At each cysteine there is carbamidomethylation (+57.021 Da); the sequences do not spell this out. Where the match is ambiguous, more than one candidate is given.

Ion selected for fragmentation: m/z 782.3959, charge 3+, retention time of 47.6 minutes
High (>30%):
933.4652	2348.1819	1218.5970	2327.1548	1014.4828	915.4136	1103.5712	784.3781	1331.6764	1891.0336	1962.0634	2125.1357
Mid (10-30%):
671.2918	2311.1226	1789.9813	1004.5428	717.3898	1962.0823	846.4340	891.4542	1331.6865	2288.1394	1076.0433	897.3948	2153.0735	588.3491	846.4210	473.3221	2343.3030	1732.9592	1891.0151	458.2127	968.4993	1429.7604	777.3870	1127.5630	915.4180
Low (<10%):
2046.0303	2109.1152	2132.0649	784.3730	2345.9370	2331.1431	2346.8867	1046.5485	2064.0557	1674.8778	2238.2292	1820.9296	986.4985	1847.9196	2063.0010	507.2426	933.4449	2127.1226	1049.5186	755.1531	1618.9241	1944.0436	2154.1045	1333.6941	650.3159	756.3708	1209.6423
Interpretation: GHSQNFLMVLDGISEEDAVKR
How sure: 99%
Mods: none | Formula: C100H161N29O34S | Theoretical neutral mass: 2344.1481 Da | Intensity explained: 46% | Cleavages seen: 16 of 20 | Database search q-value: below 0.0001 | Observed mass: 2344.166 Da | Residues whose order the peaks leave open: N5-F6, A18-R21
Fragment annotation: 473.3221 (y4), 588.3491 (y5 +D), 717.3898 (y6 +E), 846.4340 (y7 +E), 933.4652 (y8 +S), 1046.5485 (y9 +I), 1103.5712 (y10 +G), 1218.5970 (y11 +D), 1331.6764 (y12 +L), 1674.8778 (y15 +LMV), 968.4993 (y17++ +NF), 2064.0557 (y18 +Q), 1076.0433 (y19++ +S), 2288.1394 (y20 +H), 671.2918 (b6), 784.3730 (b7 +L), 915.4136 (b8 +M), 458.2127 (b8++), 1014.4828 (b9 +V), 1127.5630 (b10 +L), 650.3159 (b12++ +DG), 2046.0303 (y18-H2O)

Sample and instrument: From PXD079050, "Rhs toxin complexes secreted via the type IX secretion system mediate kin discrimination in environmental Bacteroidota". Sample source (organism): Chryseobacterium nematophagum. Sample details: material: culture supernatant (secreted proteins); time: overnight culture; extract: TCA precipitation. Digestion of the proteins employed trypsin. These spectra were measured on timsTOF HT.